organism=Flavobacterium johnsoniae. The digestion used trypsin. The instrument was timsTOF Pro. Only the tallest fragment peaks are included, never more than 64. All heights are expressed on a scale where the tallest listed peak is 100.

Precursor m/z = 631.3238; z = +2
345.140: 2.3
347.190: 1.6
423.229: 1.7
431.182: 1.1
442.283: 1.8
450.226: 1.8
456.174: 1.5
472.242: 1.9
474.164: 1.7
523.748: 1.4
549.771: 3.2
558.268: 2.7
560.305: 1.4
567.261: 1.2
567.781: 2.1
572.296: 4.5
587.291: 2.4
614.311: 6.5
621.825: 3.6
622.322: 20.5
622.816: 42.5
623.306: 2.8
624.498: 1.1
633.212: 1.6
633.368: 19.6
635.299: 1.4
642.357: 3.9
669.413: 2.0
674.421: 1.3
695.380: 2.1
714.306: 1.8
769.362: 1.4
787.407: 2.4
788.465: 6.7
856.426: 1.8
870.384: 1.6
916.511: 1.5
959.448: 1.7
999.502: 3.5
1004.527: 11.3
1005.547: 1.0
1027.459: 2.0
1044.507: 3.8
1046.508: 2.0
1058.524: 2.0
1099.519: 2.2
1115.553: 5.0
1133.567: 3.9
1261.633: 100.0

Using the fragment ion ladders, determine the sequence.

Precursor at m/z 631.3238 and 2+, hence neutral mass 1260.633 Da.

y ladder, read from the C-terminal end, beginning with water plus a proton (19.018):
y? 347.190: +328.172 = a gap, not read here
y? 788.465: +441.275 = a gap, not read here
y? 1004.527: +216.062 = a gap (could be D + T, or E + S, in either order)
y? 1133.567: +129.040 = E
Gap from the last y ion to MH+: 128.07 = Q

b series, read from the N-terminus, starting from a proton (1.007):
b? 345.140: +344.133 = a gap, not read here
b? 1044.507: +699.367 = a gap, not read here
b? 1115.553: +71.046 = A
The gap from the last b ion to the whole peptide (MH+, less water) is 128.08, which corresponds to K

Across the two ladders, b 345.140 to the complement of y 1004.527: 87.02 = S
Across the two ladders, b 345.140 to the complement of y 788.465: 129.04 = E
Across the two ladders, b 1044.507 to the complement of y 347.190: 129.05 = E

So far the sequence reads QESE[441.275]EAK, with masses in place of the unread parts.

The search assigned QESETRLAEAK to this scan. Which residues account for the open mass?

TRLA weighs 441.270, for the gap of 441.275.
The peptide's calculated mass is 1260.631 Da.

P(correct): 99%
Peak labels:
- b3, 345.140
- y3, 347.190
- b4-H2O, 456.174
- b10²⁺, 558.268
- p-H2O²⁺, 622.322
- p-NH3²⁺, 622.816
- y6-H2O, 669.413
- b6-NH3, 714.306
- y7, 788.465
- y9, 1004.527
- b9-NH3, 1027.459
- b9, 1044.507
- b10, 1115.553
- y10, 1133.567
- p, 1261.633